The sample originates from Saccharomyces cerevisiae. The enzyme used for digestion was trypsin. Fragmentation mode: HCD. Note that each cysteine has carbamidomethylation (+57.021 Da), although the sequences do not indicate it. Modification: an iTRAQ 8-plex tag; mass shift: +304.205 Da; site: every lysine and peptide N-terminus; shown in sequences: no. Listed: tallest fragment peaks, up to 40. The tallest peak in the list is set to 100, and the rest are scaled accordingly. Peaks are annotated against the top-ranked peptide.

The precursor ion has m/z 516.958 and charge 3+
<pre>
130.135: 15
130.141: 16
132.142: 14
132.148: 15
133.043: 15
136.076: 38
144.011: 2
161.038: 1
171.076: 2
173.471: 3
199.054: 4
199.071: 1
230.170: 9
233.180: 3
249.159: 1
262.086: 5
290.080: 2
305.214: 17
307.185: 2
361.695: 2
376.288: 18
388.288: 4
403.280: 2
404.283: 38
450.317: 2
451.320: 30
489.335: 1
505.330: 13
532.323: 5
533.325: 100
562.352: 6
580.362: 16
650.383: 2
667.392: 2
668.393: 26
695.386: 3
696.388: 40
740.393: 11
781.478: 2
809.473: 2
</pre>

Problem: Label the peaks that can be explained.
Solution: imm. C(cam) 133.043, imm. Y 136.076, int(CE-CO) 262.086, int(CE) 290.080, intact tag 305.214, y3-H2O++ 361.695, a1 376.288, b1 404.283, y1 451.320, a2 505.330, b2 533.325, y2-H2O 562.352, y2 580.362, a3 668.393, b3 696.388, y3 740.393, a4 781.478, b4 809.473

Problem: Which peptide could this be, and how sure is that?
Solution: VEYICEK
Match confidence: 99%
Lower-ranked matches: none

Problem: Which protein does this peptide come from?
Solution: Serine hydroxymethyltransferase, cytosolic (SHM2, P37291), residues 364 to 370.